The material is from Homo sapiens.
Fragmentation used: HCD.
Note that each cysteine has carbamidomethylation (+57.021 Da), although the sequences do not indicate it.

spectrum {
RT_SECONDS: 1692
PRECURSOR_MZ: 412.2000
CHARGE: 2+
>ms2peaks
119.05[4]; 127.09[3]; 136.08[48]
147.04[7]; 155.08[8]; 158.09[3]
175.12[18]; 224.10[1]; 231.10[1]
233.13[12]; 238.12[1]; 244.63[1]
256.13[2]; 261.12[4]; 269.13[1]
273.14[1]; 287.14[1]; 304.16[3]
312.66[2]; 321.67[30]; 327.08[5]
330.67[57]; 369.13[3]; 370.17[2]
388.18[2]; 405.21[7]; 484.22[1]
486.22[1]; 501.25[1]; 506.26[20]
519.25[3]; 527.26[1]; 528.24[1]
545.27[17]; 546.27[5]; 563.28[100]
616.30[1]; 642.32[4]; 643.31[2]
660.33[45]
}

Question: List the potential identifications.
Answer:
1) YPGTTER (fairly high)

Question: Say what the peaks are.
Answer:
563.28: y_5
330.67: y_6++
136.08: imm. Y
660.33: y_6
321.67: y_6-H2O++
506.26: y_4
175.12: y_1
545.27: y_5-H2O
233.13: a_2
155.08: int(PG)
405.21: y_3
261.12: b_2
642.32: y_6-H2O
304.16: y_2
127.09: int(PG-CO)
158.09: y_1-NH3
643.31: y_6-NH3
388.18: y_3-NH3
256.13: int(PGT)
273.14: y_5-H2O++
486.22: int(PGTTE)
231.10: int(TE)
244.63: y_4-H2O++
238.12: int(PGT-H2O)
287.14: y_2-NH3